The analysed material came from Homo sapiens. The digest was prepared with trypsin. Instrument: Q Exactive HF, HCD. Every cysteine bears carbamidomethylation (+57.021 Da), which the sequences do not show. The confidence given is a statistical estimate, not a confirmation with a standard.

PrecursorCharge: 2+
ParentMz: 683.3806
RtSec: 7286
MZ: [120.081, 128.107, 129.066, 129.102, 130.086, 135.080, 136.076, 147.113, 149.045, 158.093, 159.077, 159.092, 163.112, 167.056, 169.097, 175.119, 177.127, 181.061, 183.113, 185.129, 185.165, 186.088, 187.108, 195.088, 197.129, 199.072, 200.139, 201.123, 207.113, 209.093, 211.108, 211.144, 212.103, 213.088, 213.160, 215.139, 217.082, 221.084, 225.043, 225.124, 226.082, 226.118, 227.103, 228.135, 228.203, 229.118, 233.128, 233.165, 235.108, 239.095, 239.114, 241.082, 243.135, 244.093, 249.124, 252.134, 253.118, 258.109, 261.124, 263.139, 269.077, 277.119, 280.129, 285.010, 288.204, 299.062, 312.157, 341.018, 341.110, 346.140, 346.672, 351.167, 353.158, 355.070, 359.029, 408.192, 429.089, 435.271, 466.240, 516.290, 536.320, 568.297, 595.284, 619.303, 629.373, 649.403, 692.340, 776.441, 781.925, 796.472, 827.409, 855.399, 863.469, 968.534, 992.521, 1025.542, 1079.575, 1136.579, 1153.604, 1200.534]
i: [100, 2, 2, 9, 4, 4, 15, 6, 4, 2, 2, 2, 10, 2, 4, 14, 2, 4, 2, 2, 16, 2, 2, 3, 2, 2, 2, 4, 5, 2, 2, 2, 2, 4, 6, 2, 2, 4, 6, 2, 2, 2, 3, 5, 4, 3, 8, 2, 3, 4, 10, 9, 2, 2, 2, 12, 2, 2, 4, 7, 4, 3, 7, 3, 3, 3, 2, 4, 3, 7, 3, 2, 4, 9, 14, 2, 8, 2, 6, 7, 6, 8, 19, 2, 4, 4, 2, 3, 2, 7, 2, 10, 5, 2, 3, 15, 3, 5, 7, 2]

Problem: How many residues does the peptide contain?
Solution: 12 amino acid residues.

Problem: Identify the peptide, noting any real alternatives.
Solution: LVQGGDFLTFLR
Estimated confidence: 99%

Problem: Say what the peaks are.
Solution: 120.081 = imm F, 185.165 = a_2, 1025.542 = y_9, 175.119 = y_1, 568.297 = y_10-H2O^2, 1153.604 = y_10, 796.472 = y_6, 536.320 = y_4, 213.160 = b_2, 1136.579 = y_10-NH3, 649.403 = y_5, 288.204 = y_2, 435.271 = y_3, 158.093 = y_1-NH3

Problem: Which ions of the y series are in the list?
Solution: y1, y2, y3, y4, y5, y6, y9 and y10.